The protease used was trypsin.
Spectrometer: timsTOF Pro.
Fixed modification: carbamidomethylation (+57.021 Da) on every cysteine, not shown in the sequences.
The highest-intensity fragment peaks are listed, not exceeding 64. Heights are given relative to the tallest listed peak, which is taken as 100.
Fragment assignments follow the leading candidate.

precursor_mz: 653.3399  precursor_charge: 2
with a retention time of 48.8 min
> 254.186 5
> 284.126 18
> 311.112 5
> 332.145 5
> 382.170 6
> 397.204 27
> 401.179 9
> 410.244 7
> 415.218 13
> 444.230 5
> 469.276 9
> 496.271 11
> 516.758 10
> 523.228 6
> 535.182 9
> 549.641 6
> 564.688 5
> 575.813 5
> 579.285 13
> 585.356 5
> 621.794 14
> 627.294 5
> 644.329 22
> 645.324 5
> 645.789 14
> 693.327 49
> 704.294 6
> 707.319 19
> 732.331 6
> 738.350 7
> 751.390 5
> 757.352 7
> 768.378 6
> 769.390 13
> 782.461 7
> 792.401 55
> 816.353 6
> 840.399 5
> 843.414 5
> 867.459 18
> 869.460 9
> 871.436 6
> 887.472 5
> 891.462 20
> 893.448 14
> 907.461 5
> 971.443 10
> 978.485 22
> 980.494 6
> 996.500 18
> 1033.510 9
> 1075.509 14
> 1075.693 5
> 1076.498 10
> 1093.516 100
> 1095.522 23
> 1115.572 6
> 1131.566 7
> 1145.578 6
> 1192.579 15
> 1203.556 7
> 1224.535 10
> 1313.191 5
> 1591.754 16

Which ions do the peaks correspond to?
[(1093.516, "y9+"), (792.401, "y6+"), (693.327, "y5+"), (397.204, "b4-H2O+"), (978.485, "y8+"), (644.329, "precursor-H2O++"), (891.462, "y7+"), (1192.579, "y10+"), (1075.509, "y9-H2O+"), (415.218, "b4+"), (579.285, "y4+"), (496.271, "b5-H2O+"), (1076.498, "y9-NH3+"), (1131.566, "b10+")]

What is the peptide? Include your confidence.
LVDSVVNFQER 99%

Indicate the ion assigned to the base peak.
The peak at m/z 1093.516 is assigned to y9+, which represents the last 9 residues (DSVVNFQER), charge 1+.

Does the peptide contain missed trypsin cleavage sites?
No site was missed.

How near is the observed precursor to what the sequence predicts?
m/z (calc) = 653.3435; error = -5.5 ppm.